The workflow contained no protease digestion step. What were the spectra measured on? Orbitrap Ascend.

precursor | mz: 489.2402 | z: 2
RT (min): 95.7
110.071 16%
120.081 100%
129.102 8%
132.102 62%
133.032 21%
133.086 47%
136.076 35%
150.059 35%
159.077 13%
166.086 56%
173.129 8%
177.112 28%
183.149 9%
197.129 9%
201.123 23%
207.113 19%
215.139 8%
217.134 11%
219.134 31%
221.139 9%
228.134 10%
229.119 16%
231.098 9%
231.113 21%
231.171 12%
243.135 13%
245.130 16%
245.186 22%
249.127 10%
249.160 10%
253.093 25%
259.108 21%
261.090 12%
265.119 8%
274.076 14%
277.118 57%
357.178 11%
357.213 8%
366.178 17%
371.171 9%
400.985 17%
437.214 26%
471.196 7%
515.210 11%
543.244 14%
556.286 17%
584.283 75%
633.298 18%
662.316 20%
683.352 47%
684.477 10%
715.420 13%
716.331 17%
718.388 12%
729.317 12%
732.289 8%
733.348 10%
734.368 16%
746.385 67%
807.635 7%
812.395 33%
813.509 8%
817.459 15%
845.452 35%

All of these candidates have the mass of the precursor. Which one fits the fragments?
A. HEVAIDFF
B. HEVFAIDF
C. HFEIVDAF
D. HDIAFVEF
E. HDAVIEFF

Candidate D: HDIAFVEF. Matched b and y ion counts: 4 for A, 4 for B, 2 for C, 7 for D and 3 for E.

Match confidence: 0.99
Annotation:
- imm(H), 110.071
- imm(F), 120.081
- y1, 166.086
- b2, 253.093
- y2-H2O, 277.118
- b3, 366.178
- b4, 437.214
- a5, 556.286
- b5, 584.283
- b6, 683.352
- b7, 812.395